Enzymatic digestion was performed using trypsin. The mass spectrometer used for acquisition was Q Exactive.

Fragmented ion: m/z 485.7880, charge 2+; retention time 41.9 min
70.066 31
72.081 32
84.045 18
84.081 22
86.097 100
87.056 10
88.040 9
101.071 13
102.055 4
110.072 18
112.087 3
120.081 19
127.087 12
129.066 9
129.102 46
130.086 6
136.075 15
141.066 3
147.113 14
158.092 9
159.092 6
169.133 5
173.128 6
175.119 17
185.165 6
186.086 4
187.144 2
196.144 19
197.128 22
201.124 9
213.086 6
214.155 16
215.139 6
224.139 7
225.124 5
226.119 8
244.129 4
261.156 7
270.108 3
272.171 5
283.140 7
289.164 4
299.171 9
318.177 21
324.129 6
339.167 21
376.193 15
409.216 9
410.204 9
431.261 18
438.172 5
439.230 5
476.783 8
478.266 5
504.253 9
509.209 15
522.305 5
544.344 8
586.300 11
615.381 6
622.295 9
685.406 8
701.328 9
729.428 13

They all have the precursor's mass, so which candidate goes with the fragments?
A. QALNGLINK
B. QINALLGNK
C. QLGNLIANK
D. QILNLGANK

B fits best. The matched b and y ions number 3 for A, 7 for B, 4 for C and 3 for D.

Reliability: high
Interpreted peaks: [(86.097, "Imm-L/I"), (129.102, "y_1-H2O+"), (84.081, "Imm-K-NH3"), (318.177, "y_3+"), (339.167, "b_3-NH3+"), (431.261, "y_4+"), (84.045, "Imm-Q-NH3"), (214.155, "a_2+"), (147.113, "y_1+"), (101.071, "a_1+"), (729.428, "y_7+"), (87.056, "Imm-N"), (299.171, "int INA"), (409.216, "b_4-H2O+"), (410.204, "b_4-NH3+"), (476.783, "parent-H2O++"), (544.344, "y_5+"), (261.156, "y_2+"), (224.139, "b_2-H2O+"), (615.381, "y_6+"), (130.086, "y_1-NH3+"), (522.305, "b_5-H2O+"), (225.124, "b_2-NH3+"), (244.129, "y_2-NH3+")]
Further peaks fit a co-eluting peptide: DAHNALVDIQSGGR, charge 3, m/z 484.91; its peaks: y_1+ 175.119, y_3+ 289.164, b_3+ 324.129, y_4+ 376.193, b_4+ 438.172, y_5+ 504.253, b_5+ 509.209, b_6+ 622.295